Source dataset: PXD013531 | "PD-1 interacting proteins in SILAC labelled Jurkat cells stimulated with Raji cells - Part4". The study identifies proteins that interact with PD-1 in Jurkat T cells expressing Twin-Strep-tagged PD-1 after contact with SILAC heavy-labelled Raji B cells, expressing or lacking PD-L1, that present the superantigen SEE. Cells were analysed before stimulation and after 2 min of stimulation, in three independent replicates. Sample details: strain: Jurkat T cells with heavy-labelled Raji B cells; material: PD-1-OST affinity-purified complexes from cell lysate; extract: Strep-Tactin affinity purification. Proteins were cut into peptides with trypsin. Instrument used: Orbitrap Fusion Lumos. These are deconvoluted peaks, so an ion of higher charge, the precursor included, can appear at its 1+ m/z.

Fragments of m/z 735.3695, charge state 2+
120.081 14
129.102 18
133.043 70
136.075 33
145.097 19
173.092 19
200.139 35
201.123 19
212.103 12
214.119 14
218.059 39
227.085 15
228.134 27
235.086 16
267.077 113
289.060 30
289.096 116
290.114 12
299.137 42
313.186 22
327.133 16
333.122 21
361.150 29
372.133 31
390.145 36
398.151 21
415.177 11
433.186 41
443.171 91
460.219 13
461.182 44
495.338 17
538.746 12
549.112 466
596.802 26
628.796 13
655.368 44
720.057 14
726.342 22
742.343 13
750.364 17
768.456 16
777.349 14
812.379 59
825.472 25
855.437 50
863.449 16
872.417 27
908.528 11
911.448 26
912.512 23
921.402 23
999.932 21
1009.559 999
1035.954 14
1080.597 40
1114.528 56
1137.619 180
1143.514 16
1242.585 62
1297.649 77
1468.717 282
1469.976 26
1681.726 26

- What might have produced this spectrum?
  1) TAC(cam)GAPSGIC(cam)LQVK(+8): very high

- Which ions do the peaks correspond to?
  imm(C(cam)) = 133.04, a2+ = 145.10, b2+ = 173.09, int. QV-CO = 200.14, int. C(cam)G = 218.06, int. QV = 228.13, int. AC(cam)G = 289.10, b3+ = 333.12, b4-H2O+ = 372.13, b4+ = 390.15, a5+ = 433.19, b5-H2O+ = 443.17, b5+ = 461.18, y4+ = 495.34, y5+ = 655.37, y6+ = 768.46, y7+ = 825.47, y8+ = 912.51, y9+ = 1009.56, y10+ = 1080.60, y11+ = 1137.62, y12+ = 1297.65

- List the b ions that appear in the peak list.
  b2, b3, b4 and b5.

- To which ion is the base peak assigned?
  That's y9+ at m/z 1009.559, in other words the last 9 residues (PSGICLQVK), charge 1+.

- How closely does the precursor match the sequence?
  From the calculated m/z, 735.3702, an error of -0.9 ppm follows.

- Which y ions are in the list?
  y4, y5, y6, y7, y8, y9, y10, y11 and y12.